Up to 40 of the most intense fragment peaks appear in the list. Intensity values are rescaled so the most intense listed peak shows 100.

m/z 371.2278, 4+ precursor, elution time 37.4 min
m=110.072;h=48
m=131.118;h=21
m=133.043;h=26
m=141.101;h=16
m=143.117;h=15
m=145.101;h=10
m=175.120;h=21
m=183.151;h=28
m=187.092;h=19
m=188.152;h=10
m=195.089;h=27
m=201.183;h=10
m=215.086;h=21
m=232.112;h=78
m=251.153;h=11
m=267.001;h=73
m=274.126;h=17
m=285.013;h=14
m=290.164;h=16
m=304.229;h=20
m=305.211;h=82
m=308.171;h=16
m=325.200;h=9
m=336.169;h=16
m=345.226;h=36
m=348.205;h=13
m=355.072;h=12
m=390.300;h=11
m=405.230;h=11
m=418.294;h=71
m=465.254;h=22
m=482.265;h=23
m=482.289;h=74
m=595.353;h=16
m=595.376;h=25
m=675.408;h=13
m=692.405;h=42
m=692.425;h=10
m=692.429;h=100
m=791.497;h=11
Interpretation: [iTRAQ8plex]-LLC[Carbamidomethyl]VPIHGIR (confidence 0.99)
Modified residues: an iTRAQ 8-plex tag on the N-terminus and carbamidomethylation on C3 | Theoretical neutral mass: 1480.8855 Da | Explained intensity: 35% | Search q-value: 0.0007 | Protein: Inositol-1-monophosphatase (IMPA1, A0ABI7W7E2) | Position in protein: 222-231 | Order not shown by the fragments: L2-C3, G8-I9
Fragment assignments: 110.072 immonium H, 133.043 immonium C(cam), 175.120 y1, 345.226 y3, 348.205 int. PIH, 390.300 a1, 405.230 int. PIHG, 418.294 b1, 465.254 y4-NH3, 482.289 y4, 595.376 y5, 675.408 y6-NH3, 692.425 y6, 791.497 y7

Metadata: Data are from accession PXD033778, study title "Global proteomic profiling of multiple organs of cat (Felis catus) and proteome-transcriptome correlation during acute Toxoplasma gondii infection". Organism: Felis catus. Recorded for this sample: time: 7 days post-infection. Digestion was done with trypsin. Note that the instrument was TripleTOF 5600.